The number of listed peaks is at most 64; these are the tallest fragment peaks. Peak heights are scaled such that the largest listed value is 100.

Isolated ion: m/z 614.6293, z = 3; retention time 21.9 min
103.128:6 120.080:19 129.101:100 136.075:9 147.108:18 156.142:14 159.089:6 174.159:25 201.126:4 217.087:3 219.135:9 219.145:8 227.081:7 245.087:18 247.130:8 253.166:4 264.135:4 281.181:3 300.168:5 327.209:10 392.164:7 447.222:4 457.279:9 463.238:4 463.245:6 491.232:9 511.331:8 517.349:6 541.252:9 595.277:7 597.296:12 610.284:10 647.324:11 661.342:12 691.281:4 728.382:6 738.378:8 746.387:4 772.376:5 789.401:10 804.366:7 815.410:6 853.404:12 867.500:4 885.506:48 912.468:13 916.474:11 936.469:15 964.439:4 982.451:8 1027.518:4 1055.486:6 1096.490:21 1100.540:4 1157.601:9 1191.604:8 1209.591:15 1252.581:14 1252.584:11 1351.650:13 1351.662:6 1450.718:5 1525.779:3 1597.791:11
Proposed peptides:
#1 PM(ox)FVVGVNEDKYNGEK: 80%
#2 P(ox)MFVVGVNEDKYNGEK: 15%
Peak labels, assuming the first:
mz,ion
120.08,immonium F
129.10,y1-H2O
136.08,immonium Y
392.16,b3
447.22,y4
463.24,a4
491.23,b4
610.28,y5
647.32,b6
728.38,b7-H2O
738.38,y6
746.39,b7
853.40,y7
964.44,y8-H2O
982.45,y8
1096.49,y9
1252.58,y11
1351.65,y12
1450.72,y13
1597.79,y14

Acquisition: The digest was prepared with trypsin.